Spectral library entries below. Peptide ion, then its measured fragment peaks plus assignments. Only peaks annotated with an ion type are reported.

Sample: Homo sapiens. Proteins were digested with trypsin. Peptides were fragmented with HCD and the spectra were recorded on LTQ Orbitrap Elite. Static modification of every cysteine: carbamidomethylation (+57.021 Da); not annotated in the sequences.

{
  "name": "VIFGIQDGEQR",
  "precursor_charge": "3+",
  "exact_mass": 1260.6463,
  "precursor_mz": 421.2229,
  "peaks": {"120.081": [34, "imm(F)"], "158.092": [8, "y1-NH3"], "175.118": [30, "y1"], "185.165": [80, "a2"], "187.071": [7, "GE internal"], "205.097": [12, "FG internal"], "213.159": [44, "b2"], "244.092": [9, "QD internal"], "286.151": [19, "y2-NH3"], "299.172": [5, "GIQ internal"], "302.096": [4, "DGE internal"], "303.178": [60, "y2"], "318.181": [22, "IFG internal"], "357.661": [12, "y6-H2O++"], "360.228": [11, "b3"], "389.254": [12, "a4"], "414.209": [5, "y3-H2O"], "417.250": [48, "b4"], "432.218": [11, "y3"], "471.229": [4, "y4-H2O"], "472.215": [6, "y4-NH3"], "489.241": [84, "y4"], "502.337": [9, "a5"], "530.331": [7, "b5"], "586.254": [9, "y5-H2O"], "587.242": [8, "y5-NH3"], "604.267": [100, "y5"], "714.312": [7, "y6-H2O"], "715.300": [45, "y6-NH3"], "732.325": [29, "y6"], "902.435": [11, "y8"]}
}
Probability: 0.99

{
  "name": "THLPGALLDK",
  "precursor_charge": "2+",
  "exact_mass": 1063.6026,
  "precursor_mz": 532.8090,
  "peaks": {"129.102": [11, "y1-H2O"], "130.086": [5, "y1-NH3"], "147.113": [10, "y1"], "211.118": [7, "a2"], "221.102": [4, "b2-H2O"], "223.155": [5, "HL-CO internal"], "226.119": [14, "PGA internal"], "239.114": [100, "b2"], "242.149": [2, "GAL internal"], "244.129": [3, "y2-H2O"], "251.149": [6, "HL internal"], "262.139": [9, "y2"], "334.185": [5, "b3-H2O"], "339.202": [21, "LPGA internal"], "352.198": [51, "b3"], "357.216": [2, "y7++"], "375.222": [10, "y3"], "452.288": [15, "PGALL internal"], "482.279": [4, "y9++"], "488.307": [7, "y4"], "559.346": [3, "y5"], "567.313": [14, "PGALLD internal"], "577.306": [4, "b6"], "616.365": [7, "y6"], "690.386": [5, "b7"], "695.407": [3, "y7-H2O"], "713.419": [75, "y7"], "826.503": [26, "y8"]}
}
Probability: 0.99

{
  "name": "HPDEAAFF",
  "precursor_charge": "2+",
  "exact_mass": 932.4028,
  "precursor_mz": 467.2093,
  "peaks": {"120.081": [100, "imm(F)"], "166.086": [34, "y1"], "213.087": [2, "PD internal"], "235.119": [12, "b2"], "313.156": [6, "y2"], "332.136": [9, "b3-H2O"], "342.128": [3, "PDE internal"], "413.166": [5, "PDEA internal"], "451.194": [1, "a4"], "479.188": [3, "b4"], "484.205": [6, "PDEAA internal"], "522.230": [2, "a5"], "532.213": [5, "b5-H2O"], "550.226": [8, "b5"], "593.266": [10, "a6"], "603.253": [12, "b6-H2O"], "621.262": [21, "b6"], "740.337": [4, "a7"], "750.317": [3, "b7-H2O"], "768.332": [3, "b7"]}
}
Probability: 0.98

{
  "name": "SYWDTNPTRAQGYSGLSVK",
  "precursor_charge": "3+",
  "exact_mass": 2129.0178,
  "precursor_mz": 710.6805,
  "peaks": {"129.102": [9, "y1-H2O"], "130.086": [8, "y1-NH3"], "136.076": [20, "imm(Y)"], "147.113": [20, "y1"], "159.092": [66, "imm(W)"], "223.108": [100, "a2"], "246.181": [7, "y2"], "251.104": [13, "b2"], "302.112": [6, "WD internal"], "333.214": [15, "y3"], "503.323": [3, "y5"], "590.351": [5, "y6"], "682.369": [44, "y13++"], "739.390": [15, "y14++"], "789.912": [30, "y15++"], "810.425": [8, "y8"], "838.416": [6, "y16-H2O++"], "838.923": [7, "y16-NH3++"], "847.431": [37, "y16++"], "931.468": [4, "y17-H2O++"], "940.468": [43, "y17++"], "1009.518": [3, "y10"]}
}
Probability: 0.99